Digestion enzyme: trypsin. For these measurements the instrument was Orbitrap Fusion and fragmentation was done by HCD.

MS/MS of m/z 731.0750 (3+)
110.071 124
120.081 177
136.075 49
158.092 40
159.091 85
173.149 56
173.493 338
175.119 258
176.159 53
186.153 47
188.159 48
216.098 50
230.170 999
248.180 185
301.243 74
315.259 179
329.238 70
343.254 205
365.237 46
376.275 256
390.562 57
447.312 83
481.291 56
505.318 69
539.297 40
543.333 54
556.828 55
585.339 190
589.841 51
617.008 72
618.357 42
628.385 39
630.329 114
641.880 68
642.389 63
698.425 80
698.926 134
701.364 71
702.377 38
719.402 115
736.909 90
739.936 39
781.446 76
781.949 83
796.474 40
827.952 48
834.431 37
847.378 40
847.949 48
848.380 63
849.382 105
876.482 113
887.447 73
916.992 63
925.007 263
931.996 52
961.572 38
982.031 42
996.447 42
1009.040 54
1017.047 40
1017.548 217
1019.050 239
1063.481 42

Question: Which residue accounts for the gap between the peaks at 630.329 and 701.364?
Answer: The gap is 71.035, which matches alanine (A), residue mass 71.037.

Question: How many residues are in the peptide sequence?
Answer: A total of 16 residues.

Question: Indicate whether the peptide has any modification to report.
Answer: Yes, the following: a TMT 6/10/11-plex tag on the N-terminus and a TMT 6/10/11-plex tag on K8.

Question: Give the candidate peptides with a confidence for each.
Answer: (+229.16)-VGEDAWIK(+229.16)DTTGTALR
Probability correct: 99%

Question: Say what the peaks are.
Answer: {"175.119": "y1", "618.357": "y6", "719.402": "y7", "834.431": "y8", "781.446": "y12(2+)", "931.996": "y15(2+)", "329.238": "b1", "630.329": "b4", "701.364": "b5", "887.447": "b6", "736.909": "b9(2+)", "916.992": "b13(2+)", "158.092": "y1-NH3", "702.377": "y7-NH3", "301.243": "a1", "159.091": "Imm-W", "230.170": "tag ion", "781.949": "y12(2+) isotope"}

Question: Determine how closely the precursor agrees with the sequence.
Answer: The theoretical value, m/z 731.0756, yields a relative error of -0.8 ppm.

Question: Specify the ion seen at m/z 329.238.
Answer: The ion b1 gives the peak at m/z 329.238; it corresponds to the first residue (V), charge 1+.

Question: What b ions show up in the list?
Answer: b1, b4, b5, b6, b9 and b13.

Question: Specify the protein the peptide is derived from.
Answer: Titin (A0A480SN35), residues 15489 to 15504; number of other genes with the same peptide: 19.